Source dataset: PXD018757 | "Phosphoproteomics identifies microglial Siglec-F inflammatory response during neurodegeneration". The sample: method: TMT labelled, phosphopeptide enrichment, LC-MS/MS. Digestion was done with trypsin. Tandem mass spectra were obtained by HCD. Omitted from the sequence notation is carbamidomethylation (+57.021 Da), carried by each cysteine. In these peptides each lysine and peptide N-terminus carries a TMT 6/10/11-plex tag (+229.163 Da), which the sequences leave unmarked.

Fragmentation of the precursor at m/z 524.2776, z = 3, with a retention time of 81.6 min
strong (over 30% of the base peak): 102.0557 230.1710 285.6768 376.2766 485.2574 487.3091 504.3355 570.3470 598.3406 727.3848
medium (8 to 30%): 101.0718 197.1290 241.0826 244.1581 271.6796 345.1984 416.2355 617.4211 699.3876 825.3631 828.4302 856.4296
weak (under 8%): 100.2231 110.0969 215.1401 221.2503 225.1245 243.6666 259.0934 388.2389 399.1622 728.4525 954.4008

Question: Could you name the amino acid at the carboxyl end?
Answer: Lysine, symbol K.

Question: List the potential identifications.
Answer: DAS[Phospho]LEELQK
Estimated confidence: high

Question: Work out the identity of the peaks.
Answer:
mz,ion
101.0718,imm(Q)
102.0557,imm(E)
230.1710,whole tag
241.0826,int EE-H2O
244.1581,y2-NH3^2
259.0934,int EE
345.1984,b1
376.2766,y1
388.2389,a2
416.2355,b2
485.2574,b3-H3PO4
487.3091,y2-NH3
504.3355,y2
598.3406,b4-H3PO4
617.4211,y3
727.3848,b5-H3PO4
728.4525,y4-H2O
825.3631,b5
856.4296,b6-H3PO4
954.4008,b6

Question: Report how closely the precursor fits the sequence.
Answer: From the calculated m/z, 524.2758, an error of +3.4 ppm follows.

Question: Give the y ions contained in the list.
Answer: y1, y2 and y3.

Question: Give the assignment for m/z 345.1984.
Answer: m/z 345.1984 is labelled b1, which refers to the first residue (D), charge 1+.

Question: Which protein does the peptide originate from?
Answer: Stathmin-3 (Stmn3, O70166), residues 79 to 87 (not unique: other genes encoding it, 1).